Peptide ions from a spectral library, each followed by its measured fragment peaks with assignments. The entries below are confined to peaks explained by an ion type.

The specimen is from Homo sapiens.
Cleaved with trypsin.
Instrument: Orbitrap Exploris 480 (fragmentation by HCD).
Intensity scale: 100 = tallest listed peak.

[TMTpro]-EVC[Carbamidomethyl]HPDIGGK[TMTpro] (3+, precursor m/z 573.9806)
- 110.07:100 (imm. H)
- 185.09:12 (PD-28 internal)
- 213.09:36 (PD internal)
- 235.12:4 (HP internal)
- 305.21:12 (cleaved tag)
- 406.26:4 (a1)
- 415.71:8 (b4^2+)
- 434.26:25 (b1)
- 445.77:4 (y6^2+)
- 451.32:13 (y1)
- 505.33:5 (a2)
- 508.34:17 (y2)
- 521.75:22 (b6^2+)
- 533.32:30 (b2)
- 565.36:53 (y3)
- 665.36:18 (a3)
- 678.45:23 (y4)
- 693.35:58 (b3)
- 793.47:18 (y5)
- 802.42:19 (a4)
- 830.41:19 (b4)
- 890.52:25 (y6)
Estimated confidence: 99%

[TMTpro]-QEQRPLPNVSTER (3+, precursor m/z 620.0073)
- 112.09:14 (imm. R-17)
- 158.09:12 (y1-17)
- 175.12:97 (y1)
- 212.10:14 (PN internal)
- 305.21:27 (cleaved tag)
- 423.74:25 (b4^2+)
- 433.27:24 (b1)
- 528.81:18 (b6^2+)
- 534.32:13 (a2)
- 562.32:39 (b2)
- 634.36:26 (b8^2+)
- 648.85:46 (y11^2+)
- 683.89:14 (b9^2+)
- 705.35:13 (y6)
- 718.40:11 (b10-18^2+)
- 727.41:11 (b10^2+)
- 802.40:78 (y7)
- 829.45:22 (b4-17)
- 1012.54:100 (y9)
- 1408.71:12 (y12-17)
Estimated confidence: 99%

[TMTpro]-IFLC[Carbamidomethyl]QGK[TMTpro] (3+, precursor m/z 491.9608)
- 120.08:31 (imm. F)
- 226.16:4 (y1^2+)
- 254.67:4 (y2^2+)
- 289.10:9 (C[Carbamidomethyl]Q internal)
- 305.21:24 (cleaved tag)
- 390.30:15 (a1)
- 418.30:64 (b1)
- 451.32:21 (y1)
- 508.34:60 (y2)
- 537.37:8 (a2)
- 565.37:100 (b2)
- 618.39:3 (y3-18)
- 619.37:19 (y3-17)
- 636.40:15 (y3)
- 650.45:10 (a3)
- 678.45:39 (b3)
- 796.43:5 (y4)
- 810.48:4 (a4)
- 838.48:4 (b4)
Estimated confidence: 98%